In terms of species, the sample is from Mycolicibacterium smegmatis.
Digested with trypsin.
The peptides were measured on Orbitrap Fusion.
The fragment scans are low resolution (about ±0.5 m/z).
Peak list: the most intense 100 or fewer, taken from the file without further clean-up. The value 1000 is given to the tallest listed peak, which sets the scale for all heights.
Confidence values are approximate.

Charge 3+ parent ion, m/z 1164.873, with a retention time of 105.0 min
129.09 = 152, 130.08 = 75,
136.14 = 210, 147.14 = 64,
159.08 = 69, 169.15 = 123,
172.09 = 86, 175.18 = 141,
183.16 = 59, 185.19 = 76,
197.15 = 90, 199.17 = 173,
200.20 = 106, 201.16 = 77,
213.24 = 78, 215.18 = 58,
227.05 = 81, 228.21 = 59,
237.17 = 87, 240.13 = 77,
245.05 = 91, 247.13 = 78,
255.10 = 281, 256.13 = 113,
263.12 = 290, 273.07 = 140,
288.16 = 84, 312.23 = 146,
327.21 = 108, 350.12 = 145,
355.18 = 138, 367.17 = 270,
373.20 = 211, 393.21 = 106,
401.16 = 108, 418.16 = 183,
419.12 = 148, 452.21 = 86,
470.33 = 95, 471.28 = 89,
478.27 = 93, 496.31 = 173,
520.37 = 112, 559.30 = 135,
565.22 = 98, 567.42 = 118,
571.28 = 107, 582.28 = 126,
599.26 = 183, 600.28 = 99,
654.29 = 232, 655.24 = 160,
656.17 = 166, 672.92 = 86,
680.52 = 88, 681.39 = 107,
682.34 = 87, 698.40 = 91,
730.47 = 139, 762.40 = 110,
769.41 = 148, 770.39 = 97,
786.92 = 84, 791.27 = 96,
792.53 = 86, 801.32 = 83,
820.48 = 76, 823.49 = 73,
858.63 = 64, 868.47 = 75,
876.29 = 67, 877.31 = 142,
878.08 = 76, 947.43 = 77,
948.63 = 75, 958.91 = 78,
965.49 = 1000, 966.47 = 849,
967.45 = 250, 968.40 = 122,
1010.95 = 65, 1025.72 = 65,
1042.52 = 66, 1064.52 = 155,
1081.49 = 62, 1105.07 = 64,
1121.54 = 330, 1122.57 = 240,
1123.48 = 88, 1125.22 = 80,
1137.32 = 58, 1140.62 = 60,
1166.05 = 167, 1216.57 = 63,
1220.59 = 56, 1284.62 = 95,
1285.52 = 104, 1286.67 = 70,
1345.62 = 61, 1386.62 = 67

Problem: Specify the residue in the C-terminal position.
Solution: K = lysine.

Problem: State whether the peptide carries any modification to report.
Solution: Yes. Modification entry: oxidation on M15.

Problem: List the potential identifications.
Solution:
1) NGTYYVLEKFEDIVM[+15.9949]DSSTYGVPVDSAEGYK - high

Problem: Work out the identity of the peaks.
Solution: 129.09 [y1-18]; 136.14 [imm(Y)]; 147.14 [y1]; 172.09 [b2]; 245.05 [a3]; 255.10 [b3-18]; 273.07 [b3]; 367.17 [y3]; 418.16 [b4-18]; 478.27 [y4-18]; 496.31 [y4]; 567.42 [y5]; 571.28 [a5]; 599.26 [b5]; 654.29 [y6]; 672.92 [b11^2]; 698.40 [b6]; 730.47 [b12^2]; 769.41 [y7]; 786.92 [b13^2]; 868.47 [y8]; 947.43 [y9-18]; 965.49 [y9]; 1010.95 [b17^2]; 1064.52 [y10]; 1105.07 [b19^2]; 1121.54 [y11]; 1122.57 [y11 isotope]; 1284.62 [y12]